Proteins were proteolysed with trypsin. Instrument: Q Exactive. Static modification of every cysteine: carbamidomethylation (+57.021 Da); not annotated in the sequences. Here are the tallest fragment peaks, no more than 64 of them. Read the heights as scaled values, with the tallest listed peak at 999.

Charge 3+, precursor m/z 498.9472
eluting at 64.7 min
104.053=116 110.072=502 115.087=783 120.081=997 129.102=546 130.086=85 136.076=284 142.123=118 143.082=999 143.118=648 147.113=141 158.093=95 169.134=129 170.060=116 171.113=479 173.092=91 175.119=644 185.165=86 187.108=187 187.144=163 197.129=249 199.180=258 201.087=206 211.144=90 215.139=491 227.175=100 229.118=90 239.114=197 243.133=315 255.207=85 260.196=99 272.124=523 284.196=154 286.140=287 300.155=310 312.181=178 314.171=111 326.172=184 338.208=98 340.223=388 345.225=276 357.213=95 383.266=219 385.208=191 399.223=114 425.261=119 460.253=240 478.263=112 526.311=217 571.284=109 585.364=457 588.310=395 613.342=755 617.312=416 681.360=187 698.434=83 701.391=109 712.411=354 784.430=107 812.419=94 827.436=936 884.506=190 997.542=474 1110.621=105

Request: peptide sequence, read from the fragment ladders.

With m/z 498.9472 and charge 3+, the precursor has a neutral mass of 1493.820 Da.

Here is the y series, read from the C-terminus and starting from water plus a proton (19.018):
y1 175.119: +156.101 = R
y2 312.181: +137.062 = H
y3 425.261: +113.080 = L/I
y4 526.311: +101.050 = T
y5 613.342: +87.031 = S
y6 712.411: +99.069 = V
y7 827.436: +115.025 = D
y9 997.542: +170.106 = a mass that would fit A + V, or G + L/I
y10 1110.621: +113.079 = L/I
What is left from the last y ion to MH+: 384.21 = a gap that this step does not resolve

b ladder, starting at 1.007 for a proton, read from the N-terminus:
b2 143.082: +142.075 = possibly A + A
b3 272.124: +129.042 = E
b4 385.208: +113.084 = L/I

Putting the steps together: [gap 142.075]ELL[gap 170.106]DVSTLHR. This is not a full sequence. Leu and Ile weigh the same, so both are written L.

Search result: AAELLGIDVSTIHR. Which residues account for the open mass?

Gap 142.075 -> AA (142.074)
Gap 170.106 -> GI (170.106)
Its calculated mass is 1493.820 Da, and the precursor gives 1493.820.

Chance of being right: 0.99
Marked peaks: 175.119 (y1); 312.181 (y2); 425.261 (y3); 526.311 (y4); 613.342 (y5); 712.411 (y6); 827.436 (y7); 997.542 (y9); 1110.621 (y10); 143.082 (b2); 272.124 (b3); 385.208 (b4); 158.093 (y1-NH3); 115.087 (a2); 357.213 (a4); 284.196 (internal LLG); 286.140 (internal GID); 314.171 (internal AEL); 399.223 (internal LGID); 110.072 (Imm-H)